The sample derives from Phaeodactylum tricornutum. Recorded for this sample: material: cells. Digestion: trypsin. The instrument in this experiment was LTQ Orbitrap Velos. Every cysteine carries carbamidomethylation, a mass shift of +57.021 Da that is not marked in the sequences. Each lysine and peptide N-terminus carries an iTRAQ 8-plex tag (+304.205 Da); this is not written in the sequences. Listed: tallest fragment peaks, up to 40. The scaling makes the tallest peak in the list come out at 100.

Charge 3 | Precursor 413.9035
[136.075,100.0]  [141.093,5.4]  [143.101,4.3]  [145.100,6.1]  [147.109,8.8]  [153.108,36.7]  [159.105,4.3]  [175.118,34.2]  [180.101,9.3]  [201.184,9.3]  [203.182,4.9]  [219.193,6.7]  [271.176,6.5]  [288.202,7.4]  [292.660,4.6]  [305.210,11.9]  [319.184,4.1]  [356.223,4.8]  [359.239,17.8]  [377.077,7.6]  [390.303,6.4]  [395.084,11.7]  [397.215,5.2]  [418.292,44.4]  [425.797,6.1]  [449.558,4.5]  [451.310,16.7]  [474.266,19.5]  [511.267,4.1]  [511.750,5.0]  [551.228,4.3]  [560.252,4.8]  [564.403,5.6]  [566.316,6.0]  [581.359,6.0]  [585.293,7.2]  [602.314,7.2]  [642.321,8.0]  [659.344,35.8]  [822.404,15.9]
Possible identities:
#1 IYGQDAIR: firm, 99%
Mods: only the fixed ones | Elemental formula: C48[13C]7H90N15[15N]O16 | Mass error: -3.2 ppm | Bond coverage: 7 of 7 | Protein match: Uncharacterized protein (PTTT1_LOCUS29478, A0A8J9T893) | Residues: 12-19 | Precursor neutral mass: 1238.689 Da | Residues the ladder does not order: none
Peak identities:
[136.075,100.0](Imm-Y)  [141.093,5.4](none)  [143.101,4.3](none)  [145.100,6.1](none)  [147.109,8.8](none)  [153.108,36.7](none)  [159.105,4.3](none)  [175.118,34.2](y1)  [180.101,9.3](none)  [201.184,9.3](none)  [203.182,4.9](none)  [219.193,6.7](none)  [271.176,6.5](y2-NH3)  [288.202,7.4](y2)  [292.660,4.6](y5-H2O++)  [305.210,11.9](tag ion)  [319.184,4.1](none)  [356.223,4.8](none)  [359.239,17.8](y3)  [377.077,7.6](none)  [390.303,6.4](a1)  [395.084,11.7](none)  [397.215,5.2](none)  [418.292,44.4](b1)  [425.797,6.1](none)  [449.558,4.5](none)  [451.310,16.7](none)  [474.266,19.5](y4)  [511.267,4.1](none)  [511.750,5.0](none)  [551.228,4.3](none)  [560.252,4.8](none)  [564.403,5.6](none)  [566.316,6.0](none)  [581.359,6.0](b2)  [585.293,7.2](y5-NH3)  [602.314,7.2](y5)  [642.321,8.0](y6-NH3)  [659.344,35.8](y6)  [822.404,15.9](y7)